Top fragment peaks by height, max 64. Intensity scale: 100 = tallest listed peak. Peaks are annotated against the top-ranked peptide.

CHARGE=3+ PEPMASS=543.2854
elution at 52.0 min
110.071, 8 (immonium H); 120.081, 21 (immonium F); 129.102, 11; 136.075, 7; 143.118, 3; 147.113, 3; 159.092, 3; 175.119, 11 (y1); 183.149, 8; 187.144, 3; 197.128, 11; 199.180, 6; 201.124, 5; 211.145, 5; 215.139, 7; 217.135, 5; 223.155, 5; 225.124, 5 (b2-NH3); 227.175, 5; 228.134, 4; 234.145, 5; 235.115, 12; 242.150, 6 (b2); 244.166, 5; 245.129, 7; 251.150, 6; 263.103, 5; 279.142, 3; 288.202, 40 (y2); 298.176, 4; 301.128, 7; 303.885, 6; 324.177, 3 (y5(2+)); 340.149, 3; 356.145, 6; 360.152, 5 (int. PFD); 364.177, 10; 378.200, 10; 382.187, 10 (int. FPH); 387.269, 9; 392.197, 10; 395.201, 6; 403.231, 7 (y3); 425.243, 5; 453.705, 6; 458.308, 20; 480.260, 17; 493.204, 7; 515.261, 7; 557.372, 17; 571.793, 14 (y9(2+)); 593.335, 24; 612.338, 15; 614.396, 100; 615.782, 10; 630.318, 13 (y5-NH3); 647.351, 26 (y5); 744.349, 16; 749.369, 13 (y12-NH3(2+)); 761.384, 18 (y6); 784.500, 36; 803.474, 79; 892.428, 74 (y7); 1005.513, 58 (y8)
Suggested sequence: LQFPHIMNPFDLR, probability 0.99
Elemental formula: C76H114N20O18S
Calculated monoisotopic mass: 1626.8341 Da
Share of listed intensity explained: 37%
Bonds covered: 9 of 12
Protein match: Uncharacterized protein (PPAR00522_LOCUS1886, A0A7S0UKR1)
Measured neutral mass: 1626.834 Da
Residues whose order the peaks leave open: L1-Q2, F3-P4, P9-F10
Likely interfering peptide: ILTYLPAAGLGVAIVR/3 at m/z 543.00, with b2 227.175, y3 387.269, y4 458.308, y5 557.372, y6 614.396, y8 784.500

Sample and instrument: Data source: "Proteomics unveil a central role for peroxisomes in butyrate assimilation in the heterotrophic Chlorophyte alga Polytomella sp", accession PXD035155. This one is from Polytomella sp. SAG 198.80. Recorded for this sample: strain: SAG 198.80; material: cells; medium: HBP medium with butyrate (1 gC/L); time: exponential growth phase. Enzyme: trypsin. For these measurements the instrument was Q Exactive HF.